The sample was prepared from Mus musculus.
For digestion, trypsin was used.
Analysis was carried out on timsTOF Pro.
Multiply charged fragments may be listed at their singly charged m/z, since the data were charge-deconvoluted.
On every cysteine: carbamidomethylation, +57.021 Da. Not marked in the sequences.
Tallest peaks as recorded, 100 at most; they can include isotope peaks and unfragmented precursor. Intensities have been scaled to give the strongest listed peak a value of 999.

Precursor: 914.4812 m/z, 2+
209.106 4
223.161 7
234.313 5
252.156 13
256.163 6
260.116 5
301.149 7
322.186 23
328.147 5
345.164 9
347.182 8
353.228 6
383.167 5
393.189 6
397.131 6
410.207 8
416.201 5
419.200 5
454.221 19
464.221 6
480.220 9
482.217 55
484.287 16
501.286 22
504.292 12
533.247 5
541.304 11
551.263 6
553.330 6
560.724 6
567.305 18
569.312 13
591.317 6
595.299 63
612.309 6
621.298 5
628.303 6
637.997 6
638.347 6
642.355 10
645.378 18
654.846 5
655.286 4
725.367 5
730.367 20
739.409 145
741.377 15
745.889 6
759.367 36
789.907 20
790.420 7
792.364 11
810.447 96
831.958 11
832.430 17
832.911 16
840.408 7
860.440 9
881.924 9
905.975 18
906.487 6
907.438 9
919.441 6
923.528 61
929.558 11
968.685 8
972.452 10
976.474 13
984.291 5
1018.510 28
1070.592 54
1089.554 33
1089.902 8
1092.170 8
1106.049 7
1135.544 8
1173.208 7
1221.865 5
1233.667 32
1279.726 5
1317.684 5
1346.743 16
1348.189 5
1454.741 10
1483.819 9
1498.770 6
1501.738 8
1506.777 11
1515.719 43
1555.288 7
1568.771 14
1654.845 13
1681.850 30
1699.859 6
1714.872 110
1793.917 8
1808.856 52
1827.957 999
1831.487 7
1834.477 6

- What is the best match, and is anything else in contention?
  IHACLYFIAPTGHSLK
Match confidence: very high

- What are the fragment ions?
  - precursor, 1827.957
- y7, 739.409
- y15, 1714.872
- y8, 810.447
- b5, 595.299
- y9, 923.528
- b4, 482.217
- y10, 1070.592
- b9, 1089.554
- y11, 1233.667
- b15, 1681.850
- b8, 1018.510
- b3, 322.186
- a4, 454.221
- precursor-NH3++, 905.975
- a5, 567.305
- b15-H2O++, 832.430
- y12, 1346.743
- y4, 484.287
- b13++, 741.377
- b14, 1568.771
- y13, 1506.777
- y5, 541.304
- y6, 642.355
- internal-PTGHS, 480.220
- internal-PTGH, 393.189
- internal-TGHS, 383.167